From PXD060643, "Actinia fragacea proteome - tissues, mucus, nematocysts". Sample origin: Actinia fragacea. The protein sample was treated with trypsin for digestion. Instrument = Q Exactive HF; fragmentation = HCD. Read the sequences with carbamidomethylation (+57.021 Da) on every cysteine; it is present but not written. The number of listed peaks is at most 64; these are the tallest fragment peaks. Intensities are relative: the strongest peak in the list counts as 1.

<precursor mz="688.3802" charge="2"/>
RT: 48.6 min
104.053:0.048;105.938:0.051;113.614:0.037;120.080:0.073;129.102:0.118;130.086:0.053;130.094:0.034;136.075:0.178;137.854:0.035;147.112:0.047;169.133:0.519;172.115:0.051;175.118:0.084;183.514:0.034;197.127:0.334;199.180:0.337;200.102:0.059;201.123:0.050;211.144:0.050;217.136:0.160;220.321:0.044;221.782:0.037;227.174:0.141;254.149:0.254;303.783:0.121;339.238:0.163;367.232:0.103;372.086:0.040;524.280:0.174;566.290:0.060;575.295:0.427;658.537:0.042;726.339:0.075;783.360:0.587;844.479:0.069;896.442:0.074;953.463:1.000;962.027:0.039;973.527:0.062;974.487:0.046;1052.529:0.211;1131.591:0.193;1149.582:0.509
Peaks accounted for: y1 175.118, y4 524.280, y6 726.339, y7 783.360, y8 896.442, y9 953.463, y10 1052.529, y11 1149.582, y11 2+ 575.295, b2 227.174, y11-H2O 2+ 566.290, a2 199.180, int(PV-CO) 169.133, int(PV) 197.127, int(IP) 211.144, int(PVG) 254.149, int(IPVG) 367.232, imm(Y) 136.075
Call: IIPVGIGSDVSYR 99%
Elemental formula: C62H102N16O19; Precursor mass error: -3.5 ppm; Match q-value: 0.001; Observed mass: 1374.746 Da; Residues the ladder does not order: S8-D9, V10-Y12